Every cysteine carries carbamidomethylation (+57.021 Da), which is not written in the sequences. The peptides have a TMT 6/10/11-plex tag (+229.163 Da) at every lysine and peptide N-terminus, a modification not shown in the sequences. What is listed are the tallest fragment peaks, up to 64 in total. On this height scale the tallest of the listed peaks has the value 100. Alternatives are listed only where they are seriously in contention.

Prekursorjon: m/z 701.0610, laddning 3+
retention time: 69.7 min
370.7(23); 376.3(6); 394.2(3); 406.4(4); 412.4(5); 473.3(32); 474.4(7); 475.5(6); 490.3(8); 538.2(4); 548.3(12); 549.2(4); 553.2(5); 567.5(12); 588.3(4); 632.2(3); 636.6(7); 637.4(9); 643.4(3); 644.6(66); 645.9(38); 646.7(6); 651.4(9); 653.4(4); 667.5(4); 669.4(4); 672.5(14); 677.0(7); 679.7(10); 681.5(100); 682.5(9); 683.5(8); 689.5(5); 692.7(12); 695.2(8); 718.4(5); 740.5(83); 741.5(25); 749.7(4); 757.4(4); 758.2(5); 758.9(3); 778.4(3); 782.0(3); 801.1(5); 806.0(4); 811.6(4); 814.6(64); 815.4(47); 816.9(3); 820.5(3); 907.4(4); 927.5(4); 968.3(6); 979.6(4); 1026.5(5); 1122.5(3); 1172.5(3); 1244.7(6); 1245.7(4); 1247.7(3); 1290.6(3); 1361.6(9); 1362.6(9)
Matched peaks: 370.7 = y5²⁺; 376.3 = y1; 473.3 = y2; 474.4 = y2 M+1; 567.5 = y10²⁺; 588.3 = b4; 643.4 = y4; 644.6 = y12²⁺; 645.9 = b12²⁺; 672.5 = b13-H2O²⁺; 681.5 = b13²⁺; 695.2 = precursor-H2O³⁺; 740.5 = y5; 741.5 = y5 M+1; 757.4 = y14²⁺; 801.1 = y15²⁺; 811.6 = y6; 814.6 = b6; 968.3 = b8; 979.6 = y8; 1122.5 = b10; 1290.6 = b12; 1361.6 = b13; 1362.6 = b13 M+1
ID: AEASPEPGPGPAAPGLPK - 99%
PTMs: only the fixed ones
Calculated mass: 2100.1621 Da
Explained intensity: 67%
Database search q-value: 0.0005
From protein: SH2B adapter protein 3 (SH2B3, Q9UQQ2)
Position in protein: 100-117
Protein's organism: Homo sapiens
Measured neutral mass: 2100.161 Da
Stretches of unproven order: A1-A3, P5-E6, P7-G8, P9-G10, P11-A12, G15-L16

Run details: Source species: Homo sapiens. Experimental condition: fraction: 18. The digesting enzyme was trypsin. Mass spectrometer: Orbitrap Fusion Lumos. Fragmentation method: CID. Fragments were measured at unit resolution, so match them within 0.5 m/z.